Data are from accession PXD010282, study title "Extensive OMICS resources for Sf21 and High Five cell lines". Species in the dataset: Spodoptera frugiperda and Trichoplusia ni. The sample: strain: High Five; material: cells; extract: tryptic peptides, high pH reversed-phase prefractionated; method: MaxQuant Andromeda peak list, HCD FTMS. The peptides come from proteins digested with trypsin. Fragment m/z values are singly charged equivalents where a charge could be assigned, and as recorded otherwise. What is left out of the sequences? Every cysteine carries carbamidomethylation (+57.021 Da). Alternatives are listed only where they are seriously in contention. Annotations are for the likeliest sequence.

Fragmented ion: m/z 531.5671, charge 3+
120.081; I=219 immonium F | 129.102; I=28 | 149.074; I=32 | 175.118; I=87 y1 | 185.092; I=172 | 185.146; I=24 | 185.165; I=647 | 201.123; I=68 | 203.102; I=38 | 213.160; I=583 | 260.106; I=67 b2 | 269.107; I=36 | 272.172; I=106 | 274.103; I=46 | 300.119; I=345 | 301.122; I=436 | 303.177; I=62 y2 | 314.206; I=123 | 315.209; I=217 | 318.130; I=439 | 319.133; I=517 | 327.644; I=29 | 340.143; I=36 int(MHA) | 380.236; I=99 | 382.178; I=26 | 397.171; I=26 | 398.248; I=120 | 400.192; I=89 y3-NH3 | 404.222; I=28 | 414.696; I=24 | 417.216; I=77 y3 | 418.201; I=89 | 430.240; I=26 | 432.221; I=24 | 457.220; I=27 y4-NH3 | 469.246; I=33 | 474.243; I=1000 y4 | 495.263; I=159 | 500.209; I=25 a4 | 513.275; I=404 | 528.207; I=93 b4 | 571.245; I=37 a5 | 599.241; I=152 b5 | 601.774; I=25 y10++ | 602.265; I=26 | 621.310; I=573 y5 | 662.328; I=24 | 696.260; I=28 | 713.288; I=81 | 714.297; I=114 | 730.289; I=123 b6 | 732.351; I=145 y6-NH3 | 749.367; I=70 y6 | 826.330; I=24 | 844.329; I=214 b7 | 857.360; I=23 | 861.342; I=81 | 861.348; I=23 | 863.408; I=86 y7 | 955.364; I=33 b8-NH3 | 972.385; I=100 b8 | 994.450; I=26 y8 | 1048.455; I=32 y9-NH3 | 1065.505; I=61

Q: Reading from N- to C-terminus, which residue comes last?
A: Arginine, written R.

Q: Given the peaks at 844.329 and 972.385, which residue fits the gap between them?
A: The spacing comes out at 128.056. That corresponds to glutamine (Q), residue mass 128.059.

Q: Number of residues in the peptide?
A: Number of residues: 13.

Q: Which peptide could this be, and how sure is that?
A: MQMHAMNQFGNQR
Certainty: high
Not ruled out: none